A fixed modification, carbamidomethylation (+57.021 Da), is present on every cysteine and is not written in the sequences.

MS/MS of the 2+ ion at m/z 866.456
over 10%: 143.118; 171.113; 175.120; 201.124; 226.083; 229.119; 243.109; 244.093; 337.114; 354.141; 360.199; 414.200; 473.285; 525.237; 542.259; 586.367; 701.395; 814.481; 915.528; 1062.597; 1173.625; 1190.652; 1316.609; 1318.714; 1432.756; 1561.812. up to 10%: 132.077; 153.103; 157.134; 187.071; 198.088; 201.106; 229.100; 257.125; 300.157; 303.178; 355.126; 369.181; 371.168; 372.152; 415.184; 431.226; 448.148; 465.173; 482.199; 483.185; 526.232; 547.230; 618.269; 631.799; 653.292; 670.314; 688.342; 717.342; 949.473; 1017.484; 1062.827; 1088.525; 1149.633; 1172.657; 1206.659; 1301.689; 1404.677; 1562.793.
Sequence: AVENQQFTLDLLGGAR (prob. 99%)
Molecular formula: C75H122N22O25; Backbone bonds with an ion: 13 of 15; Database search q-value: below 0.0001; From protein: Outer membrane protein beta-barrel domain-containing protein (Pden_3587, A1B811); Location: 118-133; Taxon: Paracoccus denitrificans; Stretches of unproven order: A1-V2, G14-A15
What each peak is: a2 (143.118) | b2-H2O (153.103) | b2 (171.113) | y1 (175.120) | int VE-CO (201.124) | int EN-H2O (226.083) | int VE (229.119) | int NQ (243.109) | int EN (244.093) | int QQ (257.125) | b3 (300.157) | y3 (303.178) | int ENQ-H2O (354.141) | y4 (360.199) | int NQQ (371.168) | int ENQ (372.152) | b4 (414.200) | y5 (473.285) | b5 (542.259) | y6 (586.367) | b6-NH3 (653.292) | b6 (670.314) | y7 (701.395) | y8 (814.481) | y9 (915.528) | y10 (1062.597) | y11-NH3 (1173.625) | y11 (1190.652) | y12-NH3 (1301.689) | y12 (1318.714) | y13 (1432.756) | y14 (1561.812)

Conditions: The sample was prepared from Paracoccus denitrificans PD1222. Sample details: strain: PD1222; material: cells; time: mid-exponential phase; extract: SDS lysate, tryptic peptides (SP3). For digestion, trypsin was used. The instrument was Q Exactive.